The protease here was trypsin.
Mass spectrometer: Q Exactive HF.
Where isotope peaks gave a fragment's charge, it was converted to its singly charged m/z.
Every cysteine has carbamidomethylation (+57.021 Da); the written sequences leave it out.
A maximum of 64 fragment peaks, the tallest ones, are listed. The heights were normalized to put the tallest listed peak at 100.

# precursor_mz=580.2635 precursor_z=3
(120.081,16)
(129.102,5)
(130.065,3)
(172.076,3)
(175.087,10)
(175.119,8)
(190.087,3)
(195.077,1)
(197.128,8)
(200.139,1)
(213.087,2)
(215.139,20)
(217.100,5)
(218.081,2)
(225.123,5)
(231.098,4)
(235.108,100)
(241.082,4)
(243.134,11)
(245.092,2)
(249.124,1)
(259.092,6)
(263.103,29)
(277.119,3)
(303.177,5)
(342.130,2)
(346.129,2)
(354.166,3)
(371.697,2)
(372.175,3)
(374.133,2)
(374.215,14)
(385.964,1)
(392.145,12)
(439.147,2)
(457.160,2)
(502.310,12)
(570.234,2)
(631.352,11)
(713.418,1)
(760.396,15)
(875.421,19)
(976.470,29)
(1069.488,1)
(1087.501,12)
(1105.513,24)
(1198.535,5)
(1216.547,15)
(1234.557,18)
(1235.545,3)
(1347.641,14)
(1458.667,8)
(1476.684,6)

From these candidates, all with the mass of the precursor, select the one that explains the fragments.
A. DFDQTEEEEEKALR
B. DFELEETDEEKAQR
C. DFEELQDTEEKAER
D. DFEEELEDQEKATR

DFELEETDEEKAQR, choice B. Matched fragment ions of the b and y series: 3 for A, 14 for B, 6 for C and 6 for D.

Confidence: confident
Interpreted peaks: imm F 120.081, y1 175.119, int(KA) 200.139, int(ET-H2O) 213.087, int(EL-CO) 215.139, int(EL-H2O) 225.123, int(ET) 231.098, a2 235.108, int(EE-H2O) 241.082, int(EL) 243.134, b2-H2O 245.092, int(FE-CO) 249.124, int(EE) 259.092, b2 263.103, int(FE) 277.119, y2 303.177, int(ELE-H2O) 354.166, y6-H2O 2+ 371.697, int(ELE) 372.175, b3-H2O 374.133, y3 374.215, b3 392.145, y4 502.310, y5 631.352, y6 760.396, y7 875.421, y8 976.470, y9-H2O 1087.501, y9 1105.513, y10-H2O 1216.547, y10 1234.557, y11 1347.641, y12-H2O 1458.667, y12 1476.684